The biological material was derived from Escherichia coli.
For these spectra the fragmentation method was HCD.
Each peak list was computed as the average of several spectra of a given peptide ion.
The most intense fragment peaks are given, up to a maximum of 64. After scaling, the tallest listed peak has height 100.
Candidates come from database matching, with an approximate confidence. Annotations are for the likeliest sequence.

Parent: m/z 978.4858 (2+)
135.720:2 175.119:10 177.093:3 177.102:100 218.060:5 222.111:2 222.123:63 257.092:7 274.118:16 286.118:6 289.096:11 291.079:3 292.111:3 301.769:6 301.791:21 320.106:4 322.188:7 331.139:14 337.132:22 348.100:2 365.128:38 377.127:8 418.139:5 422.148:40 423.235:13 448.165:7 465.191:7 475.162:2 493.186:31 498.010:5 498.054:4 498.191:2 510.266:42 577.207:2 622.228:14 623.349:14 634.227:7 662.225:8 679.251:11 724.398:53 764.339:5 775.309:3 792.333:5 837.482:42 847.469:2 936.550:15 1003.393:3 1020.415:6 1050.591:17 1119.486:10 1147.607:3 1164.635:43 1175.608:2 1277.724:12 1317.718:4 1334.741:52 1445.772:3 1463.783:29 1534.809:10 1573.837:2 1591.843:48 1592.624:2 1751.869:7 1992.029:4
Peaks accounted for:
175.119  y1 +R
322.188  y2 +F
423.235  y3 +T
510.266  y4 +S
623.349  y5 +L
724.398  y6 +T
837.482  y7 +I
936.550  y8 +V
1050.591  y9 +N
1164.635  y10 +N
1277.724  y11 +L
1334.741  y12 +G
1463.783  y13 +E
1534.809  y14 +A
1591.843  y15 +G
1751.869  y16 +C[Carbamidomethyl]
365.128  b2 +[Carbamidomethyl]-FC[Carbamidomethyl]
422.148  b3 +G
493.186  b4 +A
622.228  b5 +E
679.251  b6 +G
792.333  b7 +L
1020.415  b9 +NN
1119.486  b10 +V
1147.607  y10-NH3
1317.718  y12-NH3
1445.772  y13-H2O
1573.837  y15-H2O
1003.393  b9-NH3
177.102  a1
337.132  a2
465.191  a4
764.339  a7
218.060  C[Carbamidomethyl]G internal
289.096  C[Carbamidomethyl]GA internal
418.139  C[Carbamidomethyl]GAE internal
Proposed peptide: [Carbamidomethyl]-FC[Carbamidomethyl]GAEGLNNVITLSTFR
ID confidence: near certain
Next best: -
Mods: carbamidomethylation on the N-terminus and carbamidomethylation on C2 | Chemical formula: C85H134N24O27S | Calculated mass: 1954.9571 Da | Matched intensity: 78% | Source protein: Thiol peroxidase (tpx, P0A862) | Protein positions: 94-110 | Protein's organism: Escherichia coli | Stretches of unproven order: none